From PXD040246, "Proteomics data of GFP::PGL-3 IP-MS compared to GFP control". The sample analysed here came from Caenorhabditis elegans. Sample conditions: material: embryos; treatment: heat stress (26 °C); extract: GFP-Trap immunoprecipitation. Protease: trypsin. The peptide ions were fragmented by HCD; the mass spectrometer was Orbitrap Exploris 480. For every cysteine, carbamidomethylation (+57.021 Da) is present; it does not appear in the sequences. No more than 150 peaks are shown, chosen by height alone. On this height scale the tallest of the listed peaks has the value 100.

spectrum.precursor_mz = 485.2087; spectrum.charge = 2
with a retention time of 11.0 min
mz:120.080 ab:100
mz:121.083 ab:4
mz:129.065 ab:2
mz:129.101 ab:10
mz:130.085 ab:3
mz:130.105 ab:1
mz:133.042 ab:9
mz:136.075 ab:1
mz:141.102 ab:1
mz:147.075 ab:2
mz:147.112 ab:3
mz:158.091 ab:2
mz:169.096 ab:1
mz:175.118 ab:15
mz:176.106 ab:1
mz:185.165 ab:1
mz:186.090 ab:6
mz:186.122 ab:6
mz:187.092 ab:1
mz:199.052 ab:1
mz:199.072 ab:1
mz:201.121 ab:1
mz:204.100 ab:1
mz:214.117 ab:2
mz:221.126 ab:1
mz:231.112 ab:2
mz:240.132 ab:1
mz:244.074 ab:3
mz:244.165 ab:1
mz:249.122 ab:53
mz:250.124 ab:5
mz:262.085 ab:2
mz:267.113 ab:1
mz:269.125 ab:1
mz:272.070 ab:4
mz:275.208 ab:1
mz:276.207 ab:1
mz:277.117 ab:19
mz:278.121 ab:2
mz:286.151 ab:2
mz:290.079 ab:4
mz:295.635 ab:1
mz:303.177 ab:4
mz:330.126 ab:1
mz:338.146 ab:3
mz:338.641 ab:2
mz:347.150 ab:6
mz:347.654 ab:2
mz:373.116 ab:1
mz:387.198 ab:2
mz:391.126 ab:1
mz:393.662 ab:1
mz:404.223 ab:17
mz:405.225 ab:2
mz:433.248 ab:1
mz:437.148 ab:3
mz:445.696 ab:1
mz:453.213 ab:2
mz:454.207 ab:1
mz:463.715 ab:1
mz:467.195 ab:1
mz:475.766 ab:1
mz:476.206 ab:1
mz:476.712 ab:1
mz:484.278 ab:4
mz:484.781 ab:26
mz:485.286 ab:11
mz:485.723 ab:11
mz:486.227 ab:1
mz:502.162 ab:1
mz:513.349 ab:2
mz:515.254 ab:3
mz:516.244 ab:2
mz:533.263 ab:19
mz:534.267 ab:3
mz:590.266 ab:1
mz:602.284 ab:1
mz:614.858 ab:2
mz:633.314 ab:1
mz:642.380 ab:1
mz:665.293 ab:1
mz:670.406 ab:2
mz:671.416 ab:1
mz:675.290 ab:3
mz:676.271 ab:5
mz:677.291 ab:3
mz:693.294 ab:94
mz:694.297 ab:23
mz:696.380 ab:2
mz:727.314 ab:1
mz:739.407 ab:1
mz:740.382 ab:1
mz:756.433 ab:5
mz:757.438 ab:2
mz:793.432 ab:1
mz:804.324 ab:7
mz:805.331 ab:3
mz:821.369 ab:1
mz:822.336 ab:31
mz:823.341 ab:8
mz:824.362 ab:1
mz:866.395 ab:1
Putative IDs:
1. FECETQR [0.99]
Modified residues: only the fixed ones
Molecular formula: C39H60N12O15S
Theoretical neutral mass: 968.4022 Da
Precursor error: +0.7 ppm
Bond coverage: 6 of 6
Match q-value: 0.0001
Protein: N-alpha-acetyltransferase 40 (CELE_Y38A10A.7, Q95X11)
Residues whose order the peaks leave open: none
Interpreted peaks:
120.080,imm F
121.083,imm F+i
133.042,imm C(cam)
158.091,y1-NH3
175.118,y1
249.122,a2
250.124,a2+i
262.085,internal EC-CO
272.070,internal EC-H2O
277.117,b2
278.121,b2+i
286.151,y2-NH3
290.079,internal EC
303.177,y2
338.146,y5-H2O^2
338.641,y5-NH3^2
347.150,y5^2
347.654,y5^2+i
373.116,internal CET-H2O
387.198,y3-NH3
391.126,internal CET
404.223,y3
405.225,y3+i
437.148,b3
515.254,y4-H2O
516.244,y4-NH3
533.263,y4
534.267,y4+i
675.290,y5-H2O
676.271,y5-NH3
693.294,y5
694.297,y5+i
804.324,y6-H2O
805.331,y6-H2O+i
822.336,y6
823.341,y6+i